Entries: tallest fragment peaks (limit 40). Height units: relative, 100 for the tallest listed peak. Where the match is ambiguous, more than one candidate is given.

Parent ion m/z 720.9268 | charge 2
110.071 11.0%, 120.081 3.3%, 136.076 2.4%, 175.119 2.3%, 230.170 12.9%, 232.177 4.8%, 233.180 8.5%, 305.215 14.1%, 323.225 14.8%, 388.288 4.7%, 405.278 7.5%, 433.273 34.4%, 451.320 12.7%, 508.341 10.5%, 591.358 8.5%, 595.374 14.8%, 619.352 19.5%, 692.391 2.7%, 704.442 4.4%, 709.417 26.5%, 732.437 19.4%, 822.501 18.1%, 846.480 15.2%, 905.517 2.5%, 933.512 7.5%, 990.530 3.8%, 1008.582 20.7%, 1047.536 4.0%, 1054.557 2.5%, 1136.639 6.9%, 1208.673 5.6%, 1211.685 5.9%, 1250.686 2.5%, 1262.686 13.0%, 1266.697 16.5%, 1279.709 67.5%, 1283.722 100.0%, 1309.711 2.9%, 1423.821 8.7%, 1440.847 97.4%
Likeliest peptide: [+304.2071]-QWLNSGK[+304.2071] - 99%
Backbone bonds with an ion: 6 of 6; Observed mass: 1439.839 Da; Residues the ladder does not order: none
Explained peaks:
cleaved tag: 305.215
a1: 405.278
b1: 433.273
y1: 451.320
y2: 508.341
a2: 591.358
y3: 595.374
b2: 619.352
y4-NH3: 692.391
a3: 704.442
y4: 709.417
b3: 732.437
y5: 822.501
b4: 846.480
a5: 905.517
b5: 933.512
b6: 990.530
y6: 1008.582
prec: 1440.847

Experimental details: Origin (species): Rattus norvegicus. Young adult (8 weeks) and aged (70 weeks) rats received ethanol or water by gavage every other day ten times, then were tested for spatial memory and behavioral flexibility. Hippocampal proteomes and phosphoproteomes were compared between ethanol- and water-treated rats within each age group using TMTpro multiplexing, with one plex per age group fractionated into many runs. The sample: material: hippocampus; time: aged (70 weeks old at start); tmt mix: ethanol gavage and water gavage rats; fraction: 5. Cleaved with trypsin. Instrument: Q Exactive HF.